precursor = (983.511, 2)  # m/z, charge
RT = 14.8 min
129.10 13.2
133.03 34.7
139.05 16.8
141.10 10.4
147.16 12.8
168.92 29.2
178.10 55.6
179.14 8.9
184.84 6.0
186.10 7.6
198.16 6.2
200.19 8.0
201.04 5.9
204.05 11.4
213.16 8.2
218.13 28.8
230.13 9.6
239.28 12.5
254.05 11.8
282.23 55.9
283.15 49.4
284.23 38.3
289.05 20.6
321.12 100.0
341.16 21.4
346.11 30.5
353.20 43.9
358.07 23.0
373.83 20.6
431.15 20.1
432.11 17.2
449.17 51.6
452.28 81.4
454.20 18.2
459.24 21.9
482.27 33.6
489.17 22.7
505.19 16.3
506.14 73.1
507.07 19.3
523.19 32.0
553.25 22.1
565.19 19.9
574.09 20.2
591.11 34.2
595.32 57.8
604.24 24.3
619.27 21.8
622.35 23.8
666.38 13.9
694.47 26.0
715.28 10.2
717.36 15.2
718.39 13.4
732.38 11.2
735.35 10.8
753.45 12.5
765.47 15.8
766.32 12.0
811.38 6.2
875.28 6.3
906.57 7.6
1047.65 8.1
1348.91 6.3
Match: C(cam)C(cam)QGILSTPALAVIYTAK
Certainty: secure, 99%
Molecular formula: C86H144N22O26S2; Bonds covered: 11 of 17; Precursor neutral mass: 1965.007 Da
Assigned peaks: {"b2": 321.12, "b4": 506.14, "y5": 595.32, "b3": 449.17, "a1": 133.03, "y4": 482.27, "y2": 218.13, "y6": 694.47, "b4-NH3": 489.17, "b5": 619.27, "b3-H2O": 431.15, "b4+i": 507.07, "y7": 765.47, "y1-H2O": 129.10, "y1": 147.16, "b6": 732.38, "b6-NH3": 715.28, "y2-H2O": 200.19}

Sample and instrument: Digestion enzyme: trypsin. MS instrument: Orbitrap Fusion Lumos. Fragments were measured at unit resolution, so match them within 0.5 m/z.